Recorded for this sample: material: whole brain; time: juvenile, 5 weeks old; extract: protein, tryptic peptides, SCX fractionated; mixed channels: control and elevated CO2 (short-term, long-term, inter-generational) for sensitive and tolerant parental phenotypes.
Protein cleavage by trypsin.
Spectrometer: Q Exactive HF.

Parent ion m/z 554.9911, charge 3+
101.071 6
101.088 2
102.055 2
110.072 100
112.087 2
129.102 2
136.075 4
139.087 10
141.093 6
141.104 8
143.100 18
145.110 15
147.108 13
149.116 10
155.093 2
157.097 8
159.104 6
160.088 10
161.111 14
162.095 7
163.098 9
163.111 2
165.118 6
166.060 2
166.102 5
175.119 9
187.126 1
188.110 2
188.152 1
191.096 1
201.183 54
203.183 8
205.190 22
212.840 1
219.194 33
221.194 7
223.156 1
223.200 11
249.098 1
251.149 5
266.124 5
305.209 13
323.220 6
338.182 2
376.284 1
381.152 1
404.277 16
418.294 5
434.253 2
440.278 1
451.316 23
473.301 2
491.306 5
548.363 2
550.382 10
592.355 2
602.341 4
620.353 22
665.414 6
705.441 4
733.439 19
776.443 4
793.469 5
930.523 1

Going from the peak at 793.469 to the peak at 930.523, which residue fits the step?
Peak-to-peak difference 137.054; matches histidine (H), residue mass 137.059.

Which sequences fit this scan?
(itraq8)-VSELHQDVK(itraq8) [99%]

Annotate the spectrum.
[(101.071, "Imm-Q"), (102.055, "Imm-E"), (110.072, "Imm-H"), (305.209, "whole tag"), (376.284, "a1+"), (381.152, "internal HQD"), (404.277, "b1+"), (451.316, "y1+"), (473.301, "b2-H2O+"), (491.306, "b2+"), (550.382, "y2+"), (592.355, "a3+"), (602.341, "b3-H2O+"), (620.353, "b3+"), (665.414, "y3+"), (705.441, "a4+"), (733.439, "b4+"), (776.443, "y4-NH3+"), (793.469, "y4+"), (930.523, "y5+")]

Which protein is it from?
Protein kinase C and casein kinase substrate in neurons 1b (A0A3Q1ESG8), residues 93 to 101; the same sequence is also encoded elsewhere (other genes: 2).

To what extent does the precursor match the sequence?
m/z (calc) = 554.9927; error = -2.8 ppm.

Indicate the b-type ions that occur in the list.
b1, b2, b3 and b4.

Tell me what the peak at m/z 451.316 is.
The signal at m/z 451.316 is annotated y1+: the last residue (K), charge 1+.